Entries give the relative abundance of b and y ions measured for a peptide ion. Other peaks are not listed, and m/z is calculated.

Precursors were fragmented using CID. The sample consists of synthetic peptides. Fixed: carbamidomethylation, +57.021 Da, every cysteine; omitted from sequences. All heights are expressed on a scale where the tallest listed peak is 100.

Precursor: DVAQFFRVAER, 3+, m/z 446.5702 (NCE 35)
152.58	1	y2++
175.12	1	y1
188.10	1	y3++
215.10	8	b2
237.64	1	y4++
286.14	1	b3
304.16	1	y2
315.69	1	y5++
375.20	2	y3
389.22	3	y6++
414.20	1	b4
432.72	1	b7++
462.76	6	y7++
474.27	1	y4
482.26	1	b8++
517.77	1	b9++
526.79	7	y8++
561.27	1	b5
562.30	100	y9++
582.30	1	b10++
611.84	1	y10++
708.34	1	b6
777.44	1	y6
864.44	1	b7
963.50	1	b8

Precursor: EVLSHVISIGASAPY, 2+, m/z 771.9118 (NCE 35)
279.13	100	y2
342.20	9	b3
350.17	10	y3
429.23	3	b4
433.24	2	b8++
437.20	5	y4
489.78	4	b9++
508.24	21	y5
518.30	7	b10++
565.26	53	y6
566.29	17	b5
597.33	6	b12++
601.31	15	y12++
665.36	9	b6
678.35	11	y7
707.39	21	y14++
765.38	2	y8
778.45	9	b7
865.48	10	b8
878.46	4	y9
977.53	4	y10
978.56	64	b9
1035.58	8	b10
1106.62	23	b11
1114.59	1	y11
1193.65	15	b12
1201.62	3	y12
1264.69	87	b13
1361.74	1	b14
1413.77	1	y14

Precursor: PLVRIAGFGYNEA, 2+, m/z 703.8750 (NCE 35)
211.14	3	b2
219.10	1	y2
310.21	3	b3
325.72	1	b6++
333.14	8	y3
354.23	1	b7++
456.28	1	b9++
466.31	14	b4
496.20	4	y4
537.81	5	b10++
549.27	1	y10++
553.23	14	y5
579.40	16	b5
594.83	38	b11++
598.81	2	y11++
650.43	91	b6
655.35	1	y12++
659.35	100	b12++
707.46	6	b7
757.32	33	y7
828.35	11	y8
854.52	74	b8
911.55	18	b9
941.44	7	y9
1074.61	42	b10
1097.54	8	y10
1188.65	13	b11
1196.61	9	y11
1309.69	1	y12
1317.69	1	b12

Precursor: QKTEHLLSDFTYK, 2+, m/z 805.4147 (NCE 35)
310.18	4	y2
358.21	1	b3
369.20	3	b6++
380.68	1	y6++
411.22	2	y3
437.22	1	y7++
469.26	3	b8++
487.25	2	b4
493.76	2	y8++
558.29	19	y4
562.29	5	y9++
600.31	2	b10++
624.31	3	b5
650.83	2	b11++
673.32	8	y5
677.34	13	y11++
732.36	9	b12++
737.39	6	b6
741.39	100	y12++
760.35	19	y6
850.48	1	b7
873.44	8	y7
937.51	2	b8
986.52	11	y8
1052.54	9	b9
1123.58	8	y9
1199.61	2	b10
1252.62	2	y10
1300.65	1	b11
1353.67	4	y11
1463.72	4	b12
1481.76	1	y12

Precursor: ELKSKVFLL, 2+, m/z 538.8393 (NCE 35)
243.13	13	b2
245.19	23	y2
343.22	2	b6++
371.23	2	b3
392.25	13	y3
417.78	43	y7++
458.26	5	b4
473.29	49	b8++
474.32	100	y8++
491.32	4	y4
586.36	2	b5
619.42	6	y5
685.42	10	b6
706.45	40	y6
832.49	9	b7
834.54	15	y7
945.58	11	b8
947.63	1	y8

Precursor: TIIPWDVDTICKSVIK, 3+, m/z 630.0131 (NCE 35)
180.14	1	y3++
215.14	9	b2
260.20	1	y2
328.22	7	b3
359.27	1	y3
424.26	1	y7++
425.28	1	b4
446.30	1	y4
474.78	1	y8++
532.29	1	y9++
574.39	1	y5
581.83	1	y10++
611.36	1	b5
639.34	1	y11++
726.38	1	b6
732.38	1	y12++
734.42	1	y6
780.91	100	y13++
837.45	91	y14++
847.51	1	y7
871.46	1	b15++
893.99	1	y15++
940.48	1	b8
948.55	1	y8
1041.53	1	b9
1063.58	1	y9
1162.65	1	y10
1277.68	1	y11
1529.77	1	b13

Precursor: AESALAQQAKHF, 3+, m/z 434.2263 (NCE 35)
152.08	1	y2++
166.09	2	y1
201.09	13	b2
216.12	1	y3++
288.12	1	b3
303.15	1	y2
315.67	1	y5++
359.16	1	b4
415.22	10	y7++
431.24	1	y3
471.76	8	y8++
472.24	8	b5
499.77	1	b10++
502.28	1	y4
507.28	5	y9++
550.80	100	y10++
568.30	3	b11++
615.32	2	y11++
630.34	1	y5
671.34	1	b7
758.39	1	y6
799.39	1	b8
829.43	1	y7
870.43	1	b9
942.52	1	y8

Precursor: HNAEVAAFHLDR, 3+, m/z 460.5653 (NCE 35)
162.08	1	b3++
175.12	34	y1
202.12	3	y3++
252.11	18	b2
270.65	37	y4++
276.13	2	b5++
290.15	11	y2
311.65	6	b6++
323.15	3	b3
344.18	32	y5++
347.17	8	b7++
379.70	19	y6++
403.23	52	y3
415.22	20	y7++
420.70	3	b8++
452.19	47	b4
464.75	5	y8++
489.23	28	b9++
529.27	11	y9++
540.29	62	y4
545.78	8	b10++
551.26	20	b5
564.79	30	y10++
603.29	100	b11++
621.81	39	y11++
622.29	59	b6
687.36	39	y5
693.33	38	b7
758.39	22	y6
829.43	16	y7
840.40	22	b8
928.50	5	y8
977.46	1	b9
1057.54	1	y9
1090.54	1	b10

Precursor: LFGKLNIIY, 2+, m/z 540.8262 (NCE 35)
182.08	32	y1
261.16	16	b2
295.17	20	y2
318.18	1	b3
337.21	1	b6++
382.24	1	y6++
393.75	17	b7++
408.25	2	y3
446.28	8	b4
450.29	96	b8++
484.28	3	y8++
522.29	4	y4
559.36	4	b5
635.38	1	y5
673.40	5	b6
763.47	1	y6
786.49	100	b7
820.49	55	y7
899.57	83	b8
967.56	4	y8

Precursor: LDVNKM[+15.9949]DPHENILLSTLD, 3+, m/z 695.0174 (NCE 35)
229.12	1	b2
247.13	8	y2
328.19	1	b3
348.18	4	y3
359.18	1	b6++
416.70	1	b7++
435.21	10	y4
442.23	1	b4
465.22	2	b8++
548.29	6	y5
570.32	2	b5
598.27	3	b10++
626.33	8	y11++
655.30	3	b11++
661.38	4	y6
711.84	7	b12++
717.36	1	b6
757.36	1	y13++
768.38	31	b13++
774.46	1	y7
821.41	1	y14++
824.92	81	b14++
832.39	11	b7
878.43	1	y15++
888.50	2	y8
918.96	100	b16++
927.97	2	y16++
929.44	2	b8
985.48	1	y17++
1017.55	1	y9
1066.50	1	b9
1154.61	1	y10
1195.54	1	b10
1251.66	1	y11
1309.58	1	b11
1366.68	1	y12

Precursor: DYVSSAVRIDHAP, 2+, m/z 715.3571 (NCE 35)
279.10	2	b2
324.17	2	y3
378.17	1	b3
404.23	1	y7++
439.19	1	y4
465.20	1	b4
483.26	2	y9++
496.26	1	b9++
526.78	2	y10++
552.23	1	b5
552.28	1	y5
553.78	1	b10++
576.31	3	y11++
622.31	45	b11++
657.83	100	b12++
657.84	100	y12++
708.38	1	y6
722.34	1	b7
807.45	3	y7
878.44	4	b8
878.48	4	y8
965.52	3	y9
991.52	3	b9
1052.55	5	y10
1106.55	9	b10
1151.62	1	y11
1243.61	3	b11
1314.64	1	b12
1314.68	1	y12

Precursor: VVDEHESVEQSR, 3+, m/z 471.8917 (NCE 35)
175.12	2	y1
195.61	1	y3++
199.14	39	b2
260.13	4	y4++
262.15	5	y2
290.64	1	b5++
309.66	3	y5++
314.17	4	b3
353.18	1	y6++
355.16	4	b6++
390.21	16	y3
398.68	4	b7++
417.70	1	y7++
443.21	6	b4
448.21	2	b8++
512.73	7	b9++
519.25	31	y4
550.75	17	y9++
576.76	3	b10++
580.27	4	b5
618.32	7	y5
620.28	3	b11++
657.80	100	y11++
705.35	7	y6
709.32	1	b6
796.35	8	b7
834.40	3	y7
895.42	4	b8
971.45	1	y8
1024.46	1	b9
1100.50	1	y9
1215.52	1	y10

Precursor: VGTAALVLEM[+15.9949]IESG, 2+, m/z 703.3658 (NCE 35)
258.14	1	b3
292.11	5	y3
329.18	2	b4
400.22	5	b5
405.20	2	y4
513.30	21	b6
552.23	17	y5
612.37	100	b7
681.28	97	y6
725.46	26	b8
794.36	86	y7
854.50	16	b9
893.43	19	y8
1001.53	11	b10
1006.51	7	y9
1077.55	2	y10
1114.62	19	b11
1148.59	1	y11
1243.66	38	b12
1249.63	1	y12

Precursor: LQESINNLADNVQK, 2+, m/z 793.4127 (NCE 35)
242.15	8	b2
275.17	8	y2
371.19	14	b3
374.24	7	y3
394.22	1	y7++
451.24	1	y8++
458.22	7	b4
488.28	33	y4
508.26	2	y9++
564.80	1	y10++
571.31	11	b5
603.31	49	y5
608.32	1	y11++
672.84	15	y12++
674.35	71	y6
685.35	9	b6
736.87	8	y13++
787.43	11	y7
799.39	1	b7
901.47	36	y8
912.48	19	b8
983.52	11	b9
1015.52	100	y9
1098.54	24	b10
1128.60	20	y10
1212.59	6	b11
1215.63	50	y11
1311.65	16	b12
1344.68	65	y12
1439.71	16	b13
1472.73	1	y13